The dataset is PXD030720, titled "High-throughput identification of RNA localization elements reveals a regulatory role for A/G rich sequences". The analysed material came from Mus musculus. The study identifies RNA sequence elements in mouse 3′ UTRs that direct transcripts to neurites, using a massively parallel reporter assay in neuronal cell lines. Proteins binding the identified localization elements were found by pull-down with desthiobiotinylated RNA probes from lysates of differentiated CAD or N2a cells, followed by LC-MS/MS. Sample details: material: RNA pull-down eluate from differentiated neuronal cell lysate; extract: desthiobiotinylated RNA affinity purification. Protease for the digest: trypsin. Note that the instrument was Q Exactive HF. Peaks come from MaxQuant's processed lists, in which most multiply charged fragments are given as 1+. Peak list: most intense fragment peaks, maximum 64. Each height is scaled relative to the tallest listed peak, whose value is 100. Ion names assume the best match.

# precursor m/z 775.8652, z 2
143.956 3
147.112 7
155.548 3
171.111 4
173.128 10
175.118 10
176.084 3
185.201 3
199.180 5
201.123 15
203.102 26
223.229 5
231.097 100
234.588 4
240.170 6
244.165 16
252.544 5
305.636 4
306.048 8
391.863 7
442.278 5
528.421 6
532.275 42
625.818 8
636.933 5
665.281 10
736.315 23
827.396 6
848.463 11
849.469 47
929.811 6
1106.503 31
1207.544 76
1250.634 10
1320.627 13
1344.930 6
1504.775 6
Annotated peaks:
y1 147.112
y5 665.281
y6 736.315
y10 1106.503
y11 1207.544
y12 1320.627
b2 231.097
a2 203.102
Sequences that fit:
1. TEITGAEIAEEMEK: 90%
Molecular formula: C64H107N15O27S
Precursor mass error: -1.5 ppm
Share of listed intensity explained: 52%
Backbone bonds with an ion: 6 of 13
Organism: Mus musculus
Measured neutral mass: 1549.716 Da
Residues whose order the peaks leave open: T1-E2, G5-I8, E10-E13